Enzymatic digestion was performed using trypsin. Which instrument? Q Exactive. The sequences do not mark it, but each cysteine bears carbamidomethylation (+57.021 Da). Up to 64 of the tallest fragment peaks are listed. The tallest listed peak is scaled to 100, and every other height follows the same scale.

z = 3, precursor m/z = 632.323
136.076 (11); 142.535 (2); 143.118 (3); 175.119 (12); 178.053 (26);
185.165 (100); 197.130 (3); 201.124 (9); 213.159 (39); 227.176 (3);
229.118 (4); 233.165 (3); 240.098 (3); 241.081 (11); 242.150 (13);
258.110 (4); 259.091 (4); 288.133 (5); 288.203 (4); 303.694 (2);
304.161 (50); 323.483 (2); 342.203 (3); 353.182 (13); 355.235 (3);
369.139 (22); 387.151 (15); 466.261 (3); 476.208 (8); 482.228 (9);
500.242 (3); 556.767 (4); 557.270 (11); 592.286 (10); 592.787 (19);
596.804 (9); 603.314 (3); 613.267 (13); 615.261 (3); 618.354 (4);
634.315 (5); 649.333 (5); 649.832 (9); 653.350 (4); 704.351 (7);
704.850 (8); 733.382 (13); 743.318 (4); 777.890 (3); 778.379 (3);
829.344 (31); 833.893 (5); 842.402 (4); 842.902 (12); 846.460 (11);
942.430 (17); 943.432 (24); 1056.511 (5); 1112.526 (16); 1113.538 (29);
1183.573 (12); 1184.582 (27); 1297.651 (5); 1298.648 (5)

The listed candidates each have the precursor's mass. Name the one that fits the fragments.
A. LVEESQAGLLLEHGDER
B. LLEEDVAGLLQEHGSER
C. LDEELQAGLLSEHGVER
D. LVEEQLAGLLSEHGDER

Candidate D: LVEEQLAGLLSEHGDER. The matched b and y ions number 6 for A, 3 for B, 4 for C and 12 for D.

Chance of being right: 99%
Marked peaks:
- 175.119: y1
- 185.165: a2
- 201.124: int. LS
- 213.159: b2
- 227.176: int. LL
- 229.118: int. VE
- 240.098: int. EQ-H2O
- 241.081: int. EE-H2O
- 242.150: int. QL
- 258.110: int. EQ
- 259.091: int. EE
- 304.161: y2
- 342.203: b3
- 355.235: int. LAGL
- 369.139: int. EEQ-H2O
- 387.151: int. EEQ
- 476.208: y4
- 556.767: y10^2
- 592.286: y11^2
- 613.267: y5
- 704.351: y13-NH3^2
- 704.850: y13-NH3^2+i
- 829.344: y7
- 942.430: y8
- 1112.526: y10
- 1183.573: y11